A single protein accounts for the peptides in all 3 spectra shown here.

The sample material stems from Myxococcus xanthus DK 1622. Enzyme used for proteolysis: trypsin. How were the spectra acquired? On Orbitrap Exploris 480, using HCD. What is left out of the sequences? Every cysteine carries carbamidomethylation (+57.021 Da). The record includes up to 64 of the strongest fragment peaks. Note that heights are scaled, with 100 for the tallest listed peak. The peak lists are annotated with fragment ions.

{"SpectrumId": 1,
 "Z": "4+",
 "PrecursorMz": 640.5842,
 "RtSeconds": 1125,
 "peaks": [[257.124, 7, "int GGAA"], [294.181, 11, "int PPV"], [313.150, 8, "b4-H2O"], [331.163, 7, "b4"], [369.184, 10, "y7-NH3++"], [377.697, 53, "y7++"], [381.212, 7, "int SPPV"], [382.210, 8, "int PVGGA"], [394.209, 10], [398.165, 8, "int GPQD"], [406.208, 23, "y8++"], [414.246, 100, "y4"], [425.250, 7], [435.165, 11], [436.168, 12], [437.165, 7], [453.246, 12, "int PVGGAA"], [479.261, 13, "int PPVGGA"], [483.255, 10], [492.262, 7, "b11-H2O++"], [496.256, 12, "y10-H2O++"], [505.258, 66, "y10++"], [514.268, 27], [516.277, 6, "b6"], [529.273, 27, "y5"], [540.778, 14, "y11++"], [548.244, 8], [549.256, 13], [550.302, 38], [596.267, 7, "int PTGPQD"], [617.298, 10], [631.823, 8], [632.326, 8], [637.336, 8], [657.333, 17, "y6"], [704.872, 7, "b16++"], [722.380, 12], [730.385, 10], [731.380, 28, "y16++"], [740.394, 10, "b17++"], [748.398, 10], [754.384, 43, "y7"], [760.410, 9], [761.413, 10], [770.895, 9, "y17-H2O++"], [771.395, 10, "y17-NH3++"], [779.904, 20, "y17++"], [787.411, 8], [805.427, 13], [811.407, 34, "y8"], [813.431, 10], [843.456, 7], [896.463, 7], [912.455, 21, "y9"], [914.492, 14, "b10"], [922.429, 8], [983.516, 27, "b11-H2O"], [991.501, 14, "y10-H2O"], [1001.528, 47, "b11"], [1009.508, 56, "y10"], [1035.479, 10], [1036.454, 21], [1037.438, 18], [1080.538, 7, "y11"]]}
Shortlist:
1. ASTAGKPSLTSPPVGGAAPTGPQDPAAR 99%

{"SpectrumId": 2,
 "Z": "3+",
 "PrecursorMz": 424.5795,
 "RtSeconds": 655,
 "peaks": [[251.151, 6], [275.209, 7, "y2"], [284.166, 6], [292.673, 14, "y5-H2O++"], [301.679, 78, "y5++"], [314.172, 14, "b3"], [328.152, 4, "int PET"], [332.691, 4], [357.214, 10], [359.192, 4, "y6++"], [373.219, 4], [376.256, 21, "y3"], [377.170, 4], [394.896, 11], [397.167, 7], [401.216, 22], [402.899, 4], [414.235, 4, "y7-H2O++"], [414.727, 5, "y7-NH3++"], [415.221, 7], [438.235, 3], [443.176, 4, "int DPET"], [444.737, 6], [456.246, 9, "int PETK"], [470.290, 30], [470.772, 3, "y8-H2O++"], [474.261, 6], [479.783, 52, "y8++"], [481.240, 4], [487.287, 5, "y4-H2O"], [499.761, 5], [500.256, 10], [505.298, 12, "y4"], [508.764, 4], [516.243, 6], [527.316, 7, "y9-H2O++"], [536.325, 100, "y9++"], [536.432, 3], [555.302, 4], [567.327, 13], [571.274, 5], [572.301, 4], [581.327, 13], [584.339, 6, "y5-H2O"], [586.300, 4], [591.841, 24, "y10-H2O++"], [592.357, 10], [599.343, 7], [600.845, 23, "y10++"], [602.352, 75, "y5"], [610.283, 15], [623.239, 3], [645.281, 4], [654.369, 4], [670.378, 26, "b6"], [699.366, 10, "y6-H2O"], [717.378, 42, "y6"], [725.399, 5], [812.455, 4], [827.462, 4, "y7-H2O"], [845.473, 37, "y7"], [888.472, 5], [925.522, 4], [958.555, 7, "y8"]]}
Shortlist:
1. AELLKDPETKK 99%
Likely also present: VKECIEDPER (3+, m/z 425.54): b3 357.214, y3 401.216, y4 516.243, y5 645.281

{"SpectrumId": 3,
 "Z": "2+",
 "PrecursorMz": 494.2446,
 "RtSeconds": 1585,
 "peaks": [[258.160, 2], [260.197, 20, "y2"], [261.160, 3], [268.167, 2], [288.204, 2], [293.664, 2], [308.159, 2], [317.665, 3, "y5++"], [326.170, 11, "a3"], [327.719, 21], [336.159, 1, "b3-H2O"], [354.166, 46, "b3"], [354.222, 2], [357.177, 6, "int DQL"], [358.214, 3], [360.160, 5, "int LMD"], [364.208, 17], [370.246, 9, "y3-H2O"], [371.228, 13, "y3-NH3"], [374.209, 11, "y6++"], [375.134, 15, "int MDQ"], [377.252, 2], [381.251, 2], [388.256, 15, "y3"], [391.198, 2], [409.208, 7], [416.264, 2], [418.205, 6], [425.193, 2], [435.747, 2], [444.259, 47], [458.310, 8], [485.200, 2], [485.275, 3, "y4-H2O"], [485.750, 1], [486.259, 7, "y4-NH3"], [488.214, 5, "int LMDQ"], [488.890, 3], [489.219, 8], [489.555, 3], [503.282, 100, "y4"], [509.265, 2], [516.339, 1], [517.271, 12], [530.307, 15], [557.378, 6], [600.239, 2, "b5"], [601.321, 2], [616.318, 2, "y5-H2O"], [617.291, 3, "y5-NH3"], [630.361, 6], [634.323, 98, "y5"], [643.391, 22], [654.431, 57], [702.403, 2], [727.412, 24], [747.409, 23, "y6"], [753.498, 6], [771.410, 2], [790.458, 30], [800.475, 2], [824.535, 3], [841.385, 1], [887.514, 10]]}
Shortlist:
1. (pyro)-QELMDQLK 99%

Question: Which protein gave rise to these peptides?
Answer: Uncharacterized protein (MXAN_7390, Q1CVS6).

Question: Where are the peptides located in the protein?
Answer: AELLKDPETKK (43-53), ASTAGKPSLTSPPVGGAAPTGPQDPAAR (132-159), QELMDQLK (160-167).

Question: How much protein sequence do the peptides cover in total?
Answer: They cover 27% of the protein, 47 of its 176 residues.